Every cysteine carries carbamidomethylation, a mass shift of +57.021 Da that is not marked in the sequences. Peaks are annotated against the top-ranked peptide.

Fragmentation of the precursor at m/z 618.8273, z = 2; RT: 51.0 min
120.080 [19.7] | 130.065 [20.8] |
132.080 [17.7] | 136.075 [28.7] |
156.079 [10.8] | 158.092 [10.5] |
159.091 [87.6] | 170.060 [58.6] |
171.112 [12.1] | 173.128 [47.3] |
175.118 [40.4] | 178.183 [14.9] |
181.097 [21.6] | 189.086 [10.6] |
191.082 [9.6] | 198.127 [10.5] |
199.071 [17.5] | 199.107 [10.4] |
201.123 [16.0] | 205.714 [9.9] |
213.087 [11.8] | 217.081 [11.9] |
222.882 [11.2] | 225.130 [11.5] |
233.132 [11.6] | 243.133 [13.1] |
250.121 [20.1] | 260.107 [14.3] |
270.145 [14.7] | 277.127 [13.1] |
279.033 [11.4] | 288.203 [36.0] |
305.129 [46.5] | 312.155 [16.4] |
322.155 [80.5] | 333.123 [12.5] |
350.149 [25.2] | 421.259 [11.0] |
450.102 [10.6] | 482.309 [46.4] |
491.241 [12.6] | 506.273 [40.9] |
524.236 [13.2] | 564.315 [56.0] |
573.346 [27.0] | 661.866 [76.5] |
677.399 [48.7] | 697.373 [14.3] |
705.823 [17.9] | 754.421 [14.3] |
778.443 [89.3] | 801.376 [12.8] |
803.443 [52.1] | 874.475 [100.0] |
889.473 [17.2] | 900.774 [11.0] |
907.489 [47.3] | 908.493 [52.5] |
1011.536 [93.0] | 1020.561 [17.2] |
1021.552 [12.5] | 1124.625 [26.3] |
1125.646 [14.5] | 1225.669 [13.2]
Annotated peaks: 175.118 y(1); 288.203 y(2); 564.315 y(4); 677.399 y(5); 778.443 y(6); 907.489 y(7); 1020.561 y(8); 217.081 b(2); 158.092 y(1)-NH3; 889.473 y(7)-H2O; 199.071 b(2)-H2O; 312.155 b(3)-H2O; 189.086 a(2); 120.080 imm. F; 908.493 y(7) M+1
Best hit: ESLETLFEIR, 0.99
Mods: none; Calculated monoisotopic mass: 1235.6398 Da; Error: +0.2 ppm; Bond coverage: 7 of 9; Source protein: Pre-mRNA-splicing factor CWC22 (CWC22, P53333); Organism: Saccharomyces cerevisiae; Order not fixed by the main ion series: E1-S2, F7-E8
Probably mixed in: WYLAPTLHATEWLVR (3+), giving 350.149 b(2); 573.346 y(4); 803.443 y(6); 874.475 y(7); 1011.536 y(8); 1124.625 y(9); 1225.669 y(10)

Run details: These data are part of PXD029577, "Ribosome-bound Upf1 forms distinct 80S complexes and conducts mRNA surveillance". Sample source (organism): Saccharomyces cerevisiae. Conditions of this sample: method: Orbitrap Fusion Lumos, C-terminal FLAG tag dataset. The protease here was trypsin.